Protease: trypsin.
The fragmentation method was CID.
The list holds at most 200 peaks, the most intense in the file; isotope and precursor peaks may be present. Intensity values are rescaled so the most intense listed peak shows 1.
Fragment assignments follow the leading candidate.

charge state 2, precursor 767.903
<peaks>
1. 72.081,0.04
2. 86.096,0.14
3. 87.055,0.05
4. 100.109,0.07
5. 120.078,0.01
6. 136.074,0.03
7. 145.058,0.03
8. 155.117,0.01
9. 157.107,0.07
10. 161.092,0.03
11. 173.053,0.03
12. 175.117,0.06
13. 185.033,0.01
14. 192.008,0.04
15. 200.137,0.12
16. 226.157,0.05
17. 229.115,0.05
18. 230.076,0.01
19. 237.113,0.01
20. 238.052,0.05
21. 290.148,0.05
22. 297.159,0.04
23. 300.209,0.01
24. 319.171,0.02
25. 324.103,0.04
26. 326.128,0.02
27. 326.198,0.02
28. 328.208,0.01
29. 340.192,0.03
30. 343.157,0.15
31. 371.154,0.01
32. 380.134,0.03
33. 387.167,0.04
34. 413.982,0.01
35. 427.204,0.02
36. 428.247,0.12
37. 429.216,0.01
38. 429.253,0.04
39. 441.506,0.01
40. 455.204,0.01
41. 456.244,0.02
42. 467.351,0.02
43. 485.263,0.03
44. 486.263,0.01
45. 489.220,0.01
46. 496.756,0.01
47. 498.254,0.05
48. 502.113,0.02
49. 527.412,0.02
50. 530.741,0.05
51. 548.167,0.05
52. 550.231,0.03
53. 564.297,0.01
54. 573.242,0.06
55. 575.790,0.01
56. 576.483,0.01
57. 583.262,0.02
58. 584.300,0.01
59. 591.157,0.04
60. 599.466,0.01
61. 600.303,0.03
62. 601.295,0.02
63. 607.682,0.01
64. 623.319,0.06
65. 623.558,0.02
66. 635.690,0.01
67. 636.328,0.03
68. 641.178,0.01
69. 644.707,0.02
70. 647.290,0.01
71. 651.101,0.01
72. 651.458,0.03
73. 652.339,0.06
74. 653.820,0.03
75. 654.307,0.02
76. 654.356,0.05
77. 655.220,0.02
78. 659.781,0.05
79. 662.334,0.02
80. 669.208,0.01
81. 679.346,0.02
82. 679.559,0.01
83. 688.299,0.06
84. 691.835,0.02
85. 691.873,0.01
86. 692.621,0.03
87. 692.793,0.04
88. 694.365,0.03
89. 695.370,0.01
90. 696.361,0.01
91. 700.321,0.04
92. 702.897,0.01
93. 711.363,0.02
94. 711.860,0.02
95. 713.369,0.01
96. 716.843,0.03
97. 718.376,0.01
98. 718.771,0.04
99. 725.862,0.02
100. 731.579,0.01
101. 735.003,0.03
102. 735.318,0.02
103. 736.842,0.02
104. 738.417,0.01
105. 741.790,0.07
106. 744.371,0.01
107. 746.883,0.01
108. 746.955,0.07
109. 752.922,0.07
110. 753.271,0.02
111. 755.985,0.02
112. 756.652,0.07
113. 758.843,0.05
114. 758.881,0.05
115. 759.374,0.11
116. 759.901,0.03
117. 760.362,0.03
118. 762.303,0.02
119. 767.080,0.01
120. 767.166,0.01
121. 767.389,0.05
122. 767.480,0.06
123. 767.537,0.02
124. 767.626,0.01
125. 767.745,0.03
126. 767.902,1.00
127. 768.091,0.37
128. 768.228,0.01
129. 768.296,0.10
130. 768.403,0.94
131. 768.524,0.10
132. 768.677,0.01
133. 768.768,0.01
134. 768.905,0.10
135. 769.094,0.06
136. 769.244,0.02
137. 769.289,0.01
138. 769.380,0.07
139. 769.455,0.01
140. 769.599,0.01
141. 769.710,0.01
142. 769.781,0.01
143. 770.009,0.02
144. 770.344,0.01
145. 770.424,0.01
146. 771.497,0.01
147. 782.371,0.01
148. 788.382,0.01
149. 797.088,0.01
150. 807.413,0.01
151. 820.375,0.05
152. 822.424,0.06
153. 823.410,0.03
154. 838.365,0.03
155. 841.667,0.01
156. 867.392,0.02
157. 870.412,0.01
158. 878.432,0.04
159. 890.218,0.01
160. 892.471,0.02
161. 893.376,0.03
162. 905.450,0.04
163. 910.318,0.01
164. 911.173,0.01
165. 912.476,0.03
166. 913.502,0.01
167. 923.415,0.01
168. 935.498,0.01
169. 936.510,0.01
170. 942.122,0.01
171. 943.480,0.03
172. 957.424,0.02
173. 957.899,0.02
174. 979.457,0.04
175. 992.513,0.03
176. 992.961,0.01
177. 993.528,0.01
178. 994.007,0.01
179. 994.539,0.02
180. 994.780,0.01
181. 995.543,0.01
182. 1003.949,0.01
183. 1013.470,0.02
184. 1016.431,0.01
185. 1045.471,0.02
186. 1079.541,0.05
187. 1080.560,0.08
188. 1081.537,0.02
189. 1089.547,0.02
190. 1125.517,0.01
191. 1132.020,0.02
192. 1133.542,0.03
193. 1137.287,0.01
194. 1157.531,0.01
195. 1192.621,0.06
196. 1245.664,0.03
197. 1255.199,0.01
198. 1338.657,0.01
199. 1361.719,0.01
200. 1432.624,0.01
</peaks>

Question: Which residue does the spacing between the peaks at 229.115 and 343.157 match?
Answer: The gap amounts to 114.042; the matching residue is asparagine (N) at residue mass 114.043.

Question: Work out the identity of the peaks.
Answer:
- 72.081: Imm-V
- 86.096: Imm-L/I
- 87.055: Imm-N
- 157.107: y1-H2O+
- 175.117: y1+
- 229.115: b2+
- 290.148: y2+
- 326.128: b3-NH3+
- 343.157: b3+
- 427.204: y3+
- 428.247: a4+
- 429.253: a4+ M+1
- 456.244: b4+
- 496.756: y9++
- 583.262: b6-NH3+
- 600.303: b6+
- 623.319: y5+
- 694.365: y6+
- 695.370: y6+ M+1
- 696.361: b7-NH3+
- 711.363: y13++
- 711.860: y13++ M+1
- 713.369: b7+
- 758.881: precursor-H2O++
- 759.374: precursor-NH3++
- 767.902: precursor++
- 822.424: y7+
- 912.476: b9+
- 935.498: y8+
- 992.513: y9+
- 1079.541: y10+
- 1192.621: y11+
- 1245.664: b12+

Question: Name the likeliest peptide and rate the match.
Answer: LDNISGLQAPVHDR
How sure: 99%